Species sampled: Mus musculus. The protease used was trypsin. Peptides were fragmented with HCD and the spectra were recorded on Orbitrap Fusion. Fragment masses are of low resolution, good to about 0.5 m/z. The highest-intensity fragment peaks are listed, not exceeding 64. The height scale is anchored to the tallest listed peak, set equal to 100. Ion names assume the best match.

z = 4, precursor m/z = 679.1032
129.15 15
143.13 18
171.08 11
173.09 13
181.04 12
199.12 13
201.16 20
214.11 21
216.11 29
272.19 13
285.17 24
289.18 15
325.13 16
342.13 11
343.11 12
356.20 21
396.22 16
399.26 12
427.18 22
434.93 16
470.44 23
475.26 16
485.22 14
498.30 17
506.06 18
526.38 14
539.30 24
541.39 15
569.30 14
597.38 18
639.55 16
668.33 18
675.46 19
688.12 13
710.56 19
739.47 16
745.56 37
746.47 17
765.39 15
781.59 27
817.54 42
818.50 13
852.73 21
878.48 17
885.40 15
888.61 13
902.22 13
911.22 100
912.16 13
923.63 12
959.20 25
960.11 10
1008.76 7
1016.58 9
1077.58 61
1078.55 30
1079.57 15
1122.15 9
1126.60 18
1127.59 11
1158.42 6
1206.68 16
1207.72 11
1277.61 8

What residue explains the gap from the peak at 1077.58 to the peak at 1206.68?
The separation is 129.10, consistent with glutamate (E) at residue mass 129.04.

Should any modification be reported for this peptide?
Negative.

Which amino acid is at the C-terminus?
Arginine, symbol R.

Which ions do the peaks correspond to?
173.09 a2
201.16 b2
272.19 b3
285.17 y2-H2O
325.13 b4-H2O or y6++
343.11 b4
396.22 b5-H2O
485.22 b6
745.56 b20-H2O++
781.59 y16++
817.54 y8
818.50 y8 13C
852.73 y18++
923.63 y20++
959.20 y21++
1008.76 y22++
1077.58 y10
1078.55 y10 13C
1206.68 y11
1207.72 y11 13C
1277.61 y12

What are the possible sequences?
EAAAAAAAAVAAAAAAAAAAEPYPASGTTKR
Conf.: firm

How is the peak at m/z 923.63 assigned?
m/z 923.63 is due to y20++, that is, the last 20 residues (AAAAAAAAAEPYPASGTTKR), charge 2+.